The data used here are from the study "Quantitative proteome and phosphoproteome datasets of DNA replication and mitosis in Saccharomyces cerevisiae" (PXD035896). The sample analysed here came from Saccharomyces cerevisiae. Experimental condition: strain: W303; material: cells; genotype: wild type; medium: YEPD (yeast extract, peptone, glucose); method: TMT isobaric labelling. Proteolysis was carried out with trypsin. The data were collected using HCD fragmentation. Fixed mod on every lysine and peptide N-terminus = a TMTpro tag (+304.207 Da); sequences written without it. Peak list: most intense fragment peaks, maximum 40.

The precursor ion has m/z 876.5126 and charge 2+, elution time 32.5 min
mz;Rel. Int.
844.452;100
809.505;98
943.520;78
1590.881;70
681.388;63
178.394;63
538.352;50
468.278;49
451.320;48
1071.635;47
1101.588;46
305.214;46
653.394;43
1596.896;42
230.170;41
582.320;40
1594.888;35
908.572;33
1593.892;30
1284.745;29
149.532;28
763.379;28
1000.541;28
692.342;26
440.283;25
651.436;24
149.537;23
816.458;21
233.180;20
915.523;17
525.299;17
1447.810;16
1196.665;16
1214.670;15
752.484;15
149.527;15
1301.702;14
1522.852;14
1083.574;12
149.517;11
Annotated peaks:
451.320 y(1) +K
538.352 y(2) +S
651.436 y(3) +L
752.484 y(4) +T
809.505 y(5) +G
908.572 y(6) +V
1071.635 y(7) +Y
1284.745 y(10) +GGV
468.278 b(1) +Y
525.299 b(2) +G
582.320 b(3) +G
681.388 b(4) +V
844.452 b(5) +Y
943.520 b(6) +V
1000.541 b(7) +G
1101.588 b(8) +T
1214.670 b(9) +L
1301.702 b(10) +S
1083.574 b(8)-18
1196.665 b(9)-18
440.283 a(1)
653.394 a(4)
816.458 a(5)
915.523 a(6)
305.214 cleaved tag
Best candidate: YGGVYVGTLSK [secure, 99%]
PTMs: only the fixed ones | Precursor error: -0.5 ppm | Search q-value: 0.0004 | Order not shown by the fragments: none